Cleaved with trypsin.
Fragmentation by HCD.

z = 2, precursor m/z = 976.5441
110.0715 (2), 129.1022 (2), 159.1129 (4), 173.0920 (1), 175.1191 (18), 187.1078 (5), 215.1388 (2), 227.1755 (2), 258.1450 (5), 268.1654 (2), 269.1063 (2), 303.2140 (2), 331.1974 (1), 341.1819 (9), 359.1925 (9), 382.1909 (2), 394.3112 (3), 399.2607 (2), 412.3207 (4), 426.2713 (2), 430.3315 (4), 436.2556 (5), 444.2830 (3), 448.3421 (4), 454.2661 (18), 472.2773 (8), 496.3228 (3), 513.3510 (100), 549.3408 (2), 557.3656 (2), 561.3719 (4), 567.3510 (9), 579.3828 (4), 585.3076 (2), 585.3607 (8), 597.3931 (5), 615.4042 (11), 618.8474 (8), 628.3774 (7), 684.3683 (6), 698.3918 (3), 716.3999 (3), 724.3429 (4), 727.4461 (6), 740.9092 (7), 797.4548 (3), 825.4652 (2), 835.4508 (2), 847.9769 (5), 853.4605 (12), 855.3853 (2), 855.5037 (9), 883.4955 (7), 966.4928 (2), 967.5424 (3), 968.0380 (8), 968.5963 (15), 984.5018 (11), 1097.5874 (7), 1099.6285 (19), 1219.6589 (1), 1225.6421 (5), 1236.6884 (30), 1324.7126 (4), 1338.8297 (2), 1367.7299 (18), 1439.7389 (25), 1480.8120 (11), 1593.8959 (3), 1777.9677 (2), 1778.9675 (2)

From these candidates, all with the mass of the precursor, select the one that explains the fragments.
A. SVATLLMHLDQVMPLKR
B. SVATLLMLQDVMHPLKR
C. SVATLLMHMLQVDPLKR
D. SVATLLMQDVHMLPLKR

Answer C: SVATLLMHMLQVDPLKR. The counts of b and y ions that match are 23 for A, 21 for B, 31 for C and 21 for D.

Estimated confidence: almost certain, 99%
Fragment matches:
mz,ion
513.3510,y(4)
1236.6884,y(10)
1439.7389,b(13)
1099.6285,y(9)
454.2661,b(5)-H2O
1367.7299,y(11)
175.1191,y(1)
968.5963,y(8)
853.4605,b(8)
1480.8120,y(12)
984.5018,b(9)
567.3510,b(6)-H2O
855.5037,y(7)
359.1925,b(4)
341.1819,b(4)-H2O
618.8474,y(10) 2+
472.2773,b(5)
968.0380,precursor-NH3 2+
585.3607,b(6)
628.3774,y(5)
1097.5874,b(10)
883.4955,y(15) 2+
740.9092,y(12) 2+
727.4461,y(6)
684.3683,y(11) 2+
1225.6421,b(11)
187.1078,b(2)
258.1450,b(3)
847.9769,y(14) 2+
1324.7126,b(12)
159.1129,a(2)
716.3999,b(7)
967.5424,precursor-H2O 2+
797.4548,y(13) 2+
698.3918,b(7)-H2O
496.3228,y(4)-NH3
1593.8959,y(13)
444.2830,a(5)
825.4652,a(8)
1778.9675,b(16) iso1
269.1063,internal MH
303.2140,y(2)
1777.9677,b(16)
227.1755,internal LL
382.1909,internal LMH
215.1388,internal TL
399.2607,internal ATLL
835.4508,b(8)-H2O
110.0715,imm. H
557.3656,a(6)
966.4928,b(9)-H2O
173.0920,internal AT
1219.6589,y(10)-NH3
331.1974,a(4)